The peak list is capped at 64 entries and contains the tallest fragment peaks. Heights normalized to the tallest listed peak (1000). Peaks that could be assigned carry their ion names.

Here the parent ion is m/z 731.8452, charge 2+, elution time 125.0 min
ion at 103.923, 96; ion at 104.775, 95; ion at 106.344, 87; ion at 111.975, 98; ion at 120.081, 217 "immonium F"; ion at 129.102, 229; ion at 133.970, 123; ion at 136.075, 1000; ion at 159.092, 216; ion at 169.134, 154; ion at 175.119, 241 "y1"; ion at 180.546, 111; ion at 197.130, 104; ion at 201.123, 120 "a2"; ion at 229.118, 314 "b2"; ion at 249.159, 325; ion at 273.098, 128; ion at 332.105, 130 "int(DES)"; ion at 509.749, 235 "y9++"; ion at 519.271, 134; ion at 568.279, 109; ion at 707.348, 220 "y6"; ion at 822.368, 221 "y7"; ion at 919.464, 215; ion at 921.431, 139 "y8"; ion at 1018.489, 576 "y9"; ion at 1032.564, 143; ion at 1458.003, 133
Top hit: IDESPVDGNVFDR, probability 99%
PTMs: none
Theoretical neutral mass: 1461.6736 Da
Explained intensity: 41%
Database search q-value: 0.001
From protein: Myb-like domain-containing protein (LOC112273491, A0A2K1IUS1)
Residues: 265-277
Measured neutral mass: 1461.676 Da

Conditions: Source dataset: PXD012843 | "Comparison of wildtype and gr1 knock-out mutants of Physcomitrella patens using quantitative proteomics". The sample was obtained from Physcomitrium patens. Sample details: material: protonema; treatment: low light; mixed genotypes: wild type background (plastid roGFP2 sensor line) and gr1 knockout. Peptides were generated by digestion with trypsin. MS instrument: Q Exactive | fragmentation: HCD.